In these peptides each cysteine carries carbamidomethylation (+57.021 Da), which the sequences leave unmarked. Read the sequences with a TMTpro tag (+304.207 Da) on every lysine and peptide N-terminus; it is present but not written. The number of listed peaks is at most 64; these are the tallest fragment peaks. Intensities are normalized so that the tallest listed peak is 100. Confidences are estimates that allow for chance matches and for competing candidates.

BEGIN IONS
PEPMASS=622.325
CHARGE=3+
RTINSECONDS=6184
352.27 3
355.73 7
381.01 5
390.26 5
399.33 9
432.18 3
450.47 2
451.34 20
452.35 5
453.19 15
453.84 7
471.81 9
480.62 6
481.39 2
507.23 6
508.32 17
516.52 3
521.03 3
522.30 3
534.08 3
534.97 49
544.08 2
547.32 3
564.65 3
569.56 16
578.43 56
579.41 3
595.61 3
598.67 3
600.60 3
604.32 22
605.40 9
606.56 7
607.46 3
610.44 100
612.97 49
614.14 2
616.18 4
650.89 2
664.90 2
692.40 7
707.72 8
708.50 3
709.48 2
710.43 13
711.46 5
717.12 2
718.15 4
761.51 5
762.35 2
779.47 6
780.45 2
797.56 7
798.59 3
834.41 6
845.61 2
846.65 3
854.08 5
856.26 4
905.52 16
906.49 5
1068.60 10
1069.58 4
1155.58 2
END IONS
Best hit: VDSPMAYSSN[Deamidated]GK
Probability correct: 95%
Alternative assignments: none in contention
PTMs: deamidation on N10
Formula: C68[13C]14H131N15[15N]4O27S
Theoretical neutral mass: 1863.9534 Da
Intensity explained: 54%
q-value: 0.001
Interpreted peaks: a3 or b8++ 578.43, b9-H2O++ 612.97, b7++ 534.97, y1 451.34, y2 508.32, b6 905.52, b8-H2O++ 569.56, b6++ 453.19, y4 710.43, b7 1068.60, y5++ 399.33, y6-H2O++ 471.81, y4-H2O 692.40, y5 797.56, y5-H2O 779.47, b5 834.41, b6 M+1 906.49, y4 M+1 711.46, y1 M+1 452.35, b7 M+1 1069.58, y5 M+1 798.59, b8 1155.58

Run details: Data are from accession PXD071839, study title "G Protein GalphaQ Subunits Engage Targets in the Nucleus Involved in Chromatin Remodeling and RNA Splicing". Organism of origin: Homo sapiens. Sample details: strain: HEK293A; material: cells; extract: streptavidin pulldown of biotinylated proteins; multiplexed conditions: Galphaq(Q209L)-TurboID, Galphaq(wild type)-TurboID, TurboID-CaaX control. The sample was digested using trypsin. Instrument used: Orbitrap Fusion. Fragmentation used: CID. MS2 resolution: low (0.5 m/z tolerance).